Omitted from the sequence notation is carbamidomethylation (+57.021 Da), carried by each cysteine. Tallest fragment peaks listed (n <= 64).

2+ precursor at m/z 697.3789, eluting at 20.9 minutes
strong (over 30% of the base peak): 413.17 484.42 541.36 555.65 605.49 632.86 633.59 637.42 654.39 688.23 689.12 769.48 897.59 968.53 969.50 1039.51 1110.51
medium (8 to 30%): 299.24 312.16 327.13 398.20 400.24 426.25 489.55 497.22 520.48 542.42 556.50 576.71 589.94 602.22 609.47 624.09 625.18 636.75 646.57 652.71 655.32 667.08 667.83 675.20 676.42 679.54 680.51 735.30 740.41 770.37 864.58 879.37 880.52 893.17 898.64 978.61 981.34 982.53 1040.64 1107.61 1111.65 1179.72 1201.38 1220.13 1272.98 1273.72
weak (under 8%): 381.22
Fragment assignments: 312.16 [y2 +HR] | 413.17 [y3 +T] | 484.42 [y4 +A] | 541.36 [y5 +G] | 654.39 [y6 +L] | 769.48 [y7 +D] | 897.59 [y8 +Q] | 968.53 [y9 +A] | 1039.51 [y10 +A] | 520.48 [y10(2+)] | 1110.51 [y11 +A] | 555.65 [y11(2+)] | 605.49 [y12(2+) +V] | 426.25 [b5] | 497.22 [b6 +A] | 740.41 [b8 +QD] | 327.13 [a4] | 398.20 [a5] | 688.23 [parent-18(2+)] | 542.42 [y5 isotope] | 655.32 [y6 isotope] | 770.37 [y7 isotope] | 898.64 [y8 isotope] | 969.50 [y9 isotope] | 1040.64 [y10 isotope] | 1111.65 [y11 isotope]
Sequence: LAVAAAQDLGATHR
ID confidence: high, 99%
Other possibilities: none
Modifications: none
Chemical formula: C59H100N20O19
Precursor mass error: -2.9 ppm
Share of listed intensity explained: 60%
Cleavages seen: 11 of 13
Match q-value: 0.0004
Measured neutral mass: 1392.743 Da

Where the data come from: Species listed for the study: Acetobacterium wieringae and Anaerotignum neopropionicum DSM 3847. Cell pellets lysed in SDS buffer with sonication; 60 µg protein run shortly on SDS-PAGE, lane cut into four slices, reduced, alkylated, in-gel trypsin digested, C18 cleanup; nanoLC C18 reversed phase, LTQ-Orbitrap XL positive mode, data-dependent CID MS/MS, label-free quantitation. Recorded for this sample: strain: Acetobacterium wieringae strain JM + Anaerotignum neopropionicum DSM 3847; material: cell pellet; treatment: carbon monoxide with 20 mM acetate; medium: basal medium with 1 mM formate, 0.1 g/L yeast extract, 20 mM acetate, CO/N2/CO2 (50:30:20) headspace; time: day 15; extract: SDS lysate, in-gel trypsin digest; fraction: gel slice 1. Digestion enzyme: trypsin. The experiment used CID for fragmentation. Expect fragment mass errors of up to 0.5 m/z.